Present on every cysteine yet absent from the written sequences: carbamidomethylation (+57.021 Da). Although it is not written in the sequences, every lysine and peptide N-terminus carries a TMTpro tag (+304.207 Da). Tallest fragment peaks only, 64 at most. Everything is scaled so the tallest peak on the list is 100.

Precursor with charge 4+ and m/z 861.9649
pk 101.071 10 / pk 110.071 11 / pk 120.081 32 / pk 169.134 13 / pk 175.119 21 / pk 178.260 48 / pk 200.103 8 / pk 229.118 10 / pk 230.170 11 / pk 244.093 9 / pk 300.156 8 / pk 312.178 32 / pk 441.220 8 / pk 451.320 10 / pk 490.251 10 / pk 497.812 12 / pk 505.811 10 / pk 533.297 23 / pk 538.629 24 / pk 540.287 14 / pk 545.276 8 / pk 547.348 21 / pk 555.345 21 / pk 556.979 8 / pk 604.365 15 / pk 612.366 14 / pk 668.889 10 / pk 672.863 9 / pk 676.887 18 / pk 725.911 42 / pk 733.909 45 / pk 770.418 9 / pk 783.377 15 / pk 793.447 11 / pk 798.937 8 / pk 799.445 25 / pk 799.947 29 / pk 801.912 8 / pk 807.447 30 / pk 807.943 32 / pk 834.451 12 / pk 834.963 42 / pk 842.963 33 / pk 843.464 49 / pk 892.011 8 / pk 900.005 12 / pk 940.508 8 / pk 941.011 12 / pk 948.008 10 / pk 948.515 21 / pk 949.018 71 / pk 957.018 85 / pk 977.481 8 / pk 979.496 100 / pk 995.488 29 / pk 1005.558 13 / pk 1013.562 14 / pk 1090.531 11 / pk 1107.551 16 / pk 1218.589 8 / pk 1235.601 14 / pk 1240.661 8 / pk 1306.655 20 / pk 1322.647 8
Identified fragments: none
Plausible peptides: no confident match
Precursor neutral mass: 3443.830 Da

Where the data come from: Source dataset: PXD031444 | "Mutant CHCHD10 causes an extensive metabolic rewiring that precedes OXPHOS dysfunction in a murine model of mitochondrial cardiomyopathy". The sample comes from Mus musculus. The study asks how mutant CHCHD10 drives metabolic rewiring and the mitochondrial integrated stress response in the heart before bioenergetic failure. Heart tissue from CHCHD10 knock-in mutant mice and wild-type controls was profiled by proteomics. Conditions of this sample: material: heart. Digestion enzyme: trypsin. Acquisition details: instrument Orbitrap Fusion Lumos, fragmentation HCD.